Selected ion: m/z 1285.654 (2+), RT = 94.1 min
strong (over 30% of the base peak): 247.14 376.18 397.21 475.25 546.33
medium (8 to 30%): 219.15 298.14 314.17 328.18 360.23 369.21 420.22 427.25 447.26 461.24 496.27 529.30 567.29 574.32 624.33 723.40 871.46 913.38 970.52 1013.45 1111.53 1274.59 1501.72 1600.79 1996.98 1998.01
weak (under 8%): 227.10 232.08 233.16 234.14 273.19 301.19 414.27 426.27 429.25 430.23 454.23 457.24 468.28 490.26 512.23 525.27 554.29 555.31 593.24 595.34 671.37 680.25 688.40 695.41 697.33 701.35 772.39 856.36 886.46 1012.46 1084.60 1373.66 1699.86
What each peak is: 219.15 -> a2; 234.14 -> y2; 247.14 -> b2; 298.14 -> internal PEA; 328.18 -> internal LDV; 360.23 -> b3; 376.18 -> internal FLD; 397.21 -> internal VPEA; 420.22 -> y3; 447.26 -> a4; 457.24 -> b4-18; 475.25 -> b4; 496.27 -> internal PEAVV; 546.33 -> a5; 567.29 -> y4; 574.32 -> b5; 671.37 -> b6; 856.36 -> y6; 871.46 -> b8; 913.38 -> y7; 970.52 -> b9; 1012.46 -> y8; 1111.53 -> y9; 1274.59 -> y10; 1373.66 -> y11; 1501.72 -> y13; 1600.79 -> y14; 1699.86 -> y15; 1996.98 -> y18
Best hit: VFLDVPEAVVGAVYVVGC[Carbamidomethyl]EFWSK
Estimated confidence: 99%
Modifications: carbamidomethylation on C18
Chemical formula: C122H180N26O33S
Monoisotopic mass: 2569.2927 Da
Cleavages seen: 17 of 22
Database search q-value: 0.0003
Protein: Tail tubular protein B (gp34, A9J7C0)
Observed mass: 2569.293 Da

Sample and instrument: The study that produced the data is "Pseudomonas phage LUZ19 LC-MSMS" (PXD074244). The biological material was derived from Pseudomonas phage LUZ19. Proteomic characterisation of purified virions of the lytic Pseudomonas aeruginosa phage LUZ19, done alongside cryo-electron microscopy of the virion structure and cryo-electron tomography of its attachment to host cells. A single sample was analysed to identify the virion proteins. Proteins were proteolysed with trypsin. Measurements were performed with impact II as the instrument.